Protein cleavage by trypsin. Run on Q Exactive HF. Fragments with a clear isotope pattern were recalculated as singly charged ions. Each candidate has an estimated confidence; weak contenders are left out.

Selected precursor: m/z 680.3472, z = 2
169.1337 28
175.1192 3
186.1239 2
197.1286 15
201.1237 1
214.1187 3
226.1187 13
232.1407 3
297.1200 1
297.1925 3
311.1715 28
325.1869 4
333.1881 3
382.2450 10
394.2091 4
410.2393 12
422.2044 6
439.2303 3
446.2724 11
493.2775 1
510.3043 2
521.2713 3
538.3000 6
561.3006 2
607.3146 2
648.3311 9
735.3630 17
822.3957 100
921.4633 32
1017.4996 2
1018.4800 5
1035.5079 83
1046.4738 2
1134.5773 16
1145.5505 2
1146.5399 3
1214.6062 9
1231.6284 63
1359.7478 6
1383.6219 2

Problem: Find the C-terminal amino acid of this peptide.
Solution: R, that is, arginine.

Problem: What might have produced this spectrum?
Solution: GAPVNVSSSDLTGR
Certainty: 0.99

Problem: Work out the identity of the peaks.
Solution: int PV-CO 169.1337, y1 175.1192, int VN-CO 186.1239, int PV 197.1286, int VN 214.1187, b3 226.1187, y2 232.1407, a4 297.1925, int PVN 311.1715, b4 325.1869, y3 333.1881, int PVNV 410.2393, b5-NH3 422.2044, b5 439.2303, y4 446.2724, a6 510.3043, b6-NH3 521.2713, b6 538.3000, y5 561.3006, b7-H2O 607.3146, y6 648.3311, y7 735.3630, y8 822.3957, y9 921.4633, y10-H2O 1017.4996, y10-NH3 1018.4800, y10 1035.5079, y11 1134.5773, y12-NH3 1214.6062, y12 1231.6284